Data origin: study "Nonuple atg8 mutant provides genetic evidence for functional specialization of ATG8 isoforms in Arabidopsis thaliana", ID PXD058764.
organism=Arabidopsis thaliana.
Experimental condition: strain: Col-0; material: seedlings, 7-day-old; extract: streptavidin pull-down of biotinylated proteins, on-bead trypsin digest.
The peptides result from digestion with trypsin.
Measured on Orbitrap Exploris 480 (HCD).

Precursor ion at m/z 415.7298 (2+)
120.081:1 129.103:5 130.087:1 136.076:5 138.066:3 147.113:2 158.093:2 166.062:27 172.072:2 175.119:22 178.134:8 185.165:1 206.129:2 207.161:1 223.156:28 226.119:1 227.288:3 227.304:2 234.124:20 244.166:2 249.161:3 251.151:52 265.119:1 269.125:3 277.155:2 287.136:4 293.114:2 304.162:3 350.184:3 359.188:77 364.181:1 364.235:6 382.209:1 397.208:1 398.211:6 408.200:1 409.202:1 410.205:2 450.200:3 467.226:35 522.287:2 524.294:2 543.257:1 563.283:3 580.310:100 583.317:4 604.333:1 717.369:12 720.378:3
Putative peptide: LHFSAQK
Est. probability: 25%
Alternative assignments: HLFSAQK, probability 15%; none of these, probability 60%
The peaks leave doubt about the order of one residue pair.
Peak identities (top candidate):
imm F: 120.08
y1-H2O: 129.10
y1-NH3: 130.09
y1: 147.11
a2: 223.16
b4-H2O 2+: 234.12
b2: 251.15
internal SAQ-H2O: 269.13
internal SAQ: 287.14
y6-H2O 2+: 350.18
y6 2+: 359.19
y5-NH3: 563.28
y5: 580.31
y6: 717.37